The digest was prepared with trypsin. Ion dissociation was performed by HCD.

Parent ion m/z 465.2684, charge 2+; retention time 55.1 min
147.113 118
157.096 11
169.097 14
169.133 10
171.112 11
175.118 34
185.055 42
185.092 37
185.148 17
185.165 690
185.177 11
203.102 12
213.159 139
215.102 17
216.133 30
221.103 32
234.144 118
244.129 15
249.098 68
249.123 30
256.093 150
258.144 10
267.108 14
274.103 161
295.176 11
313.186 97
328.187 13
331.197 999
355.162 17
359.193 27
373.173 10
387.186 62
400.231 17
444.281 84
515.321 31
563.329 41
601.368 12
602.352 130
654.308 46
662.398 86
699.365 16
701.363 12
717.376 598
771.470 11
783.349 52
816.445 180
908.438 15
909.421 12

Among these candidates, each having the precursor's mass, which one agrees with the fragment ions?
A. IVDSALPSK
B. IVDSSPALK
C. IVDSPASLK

Final answer: A, IVDSALPSK. A count of matched b and y ions gives 11 for A, 8 for B and 8 for C.

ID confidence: near certain
Marked peaks:
147.113 y1
157.096 int. PS-CO
185.092 int. PS
185.165 a2
213.159 b2
215.102 int. VD
216.133 y2-H2O
234.144 y2
256.093 int. DSA-H2O
274.103 int. DSA
313.186 y3-H2O
328.187 b3
331.197 y3
359.193 y7 2+
373.173 int. VDSA
387.186 int. DSAL
444.281 y4
515.321 y5
602.352 y6
699.365 y7-H2O
717.376 y7
816.445 y8